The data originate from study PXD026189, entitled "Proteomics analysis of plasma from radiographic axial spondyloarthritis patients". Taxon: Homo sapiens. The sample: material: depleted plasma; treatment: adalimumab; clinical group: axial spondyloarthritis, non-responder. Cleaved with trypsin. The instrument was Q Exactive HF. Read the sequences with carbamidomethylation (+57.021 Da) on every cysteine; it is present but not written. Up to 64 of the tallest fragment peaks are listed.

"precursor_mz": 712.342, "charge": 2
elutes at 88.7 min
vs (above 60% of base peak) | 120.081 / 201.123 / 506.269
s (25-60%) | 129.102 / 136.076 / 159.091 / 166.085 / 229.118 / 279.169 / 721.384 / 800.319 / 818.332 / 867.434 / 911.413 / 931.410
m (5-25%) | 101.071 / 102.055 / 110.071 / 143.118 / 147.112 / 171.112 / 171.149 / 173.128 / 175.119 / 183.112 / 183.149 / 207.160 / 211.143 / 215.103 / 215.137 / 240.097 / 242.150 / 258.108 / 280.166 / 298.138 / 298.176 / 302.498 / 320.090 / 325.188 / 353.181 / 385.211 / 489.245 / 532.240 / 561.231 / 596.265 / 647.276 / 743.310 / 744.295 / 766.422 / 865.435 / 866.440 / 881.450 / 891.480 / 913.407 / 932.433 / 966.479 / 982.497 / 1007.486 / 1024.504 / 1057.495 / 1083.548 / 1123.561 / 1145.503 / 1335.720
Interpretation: EQLQDM[+15.9949]GLVDLF - 0.85
PTMs: oxidation on M6
Chemical formula: C62H98N14O22S
Calculated mass: 1422.6701 Da
Intensity explained: 35%
Backbone bonds with an ion: 5 of 11
Neutral mass: 1422.669 Da
Order not fixed by the main ion series: E1-Q2, L3-G7, V9-D10
Peaks accounted for: [(101.071, "immonium Q"), (102.055, "a1"), (120.081, "immonium F"), (166.085, "y1"), (240.097, "b2-H2O"), (258.108, "b2"), (279.169, "y2"), (320.090, "internal DM[+15.9949]G"), (353.181, "b3-H2O"), (596.265, "b5-H2O"), (743.310, "b6-H2O"), (744.295, "b6-NH3"), (800.319, "b7-H2O"), (818.332, "b7"), (913.407, "b8-H2O"), (931.410, "b8"), (966.479, "b9-CH4SO"), (1145.503, "b10")]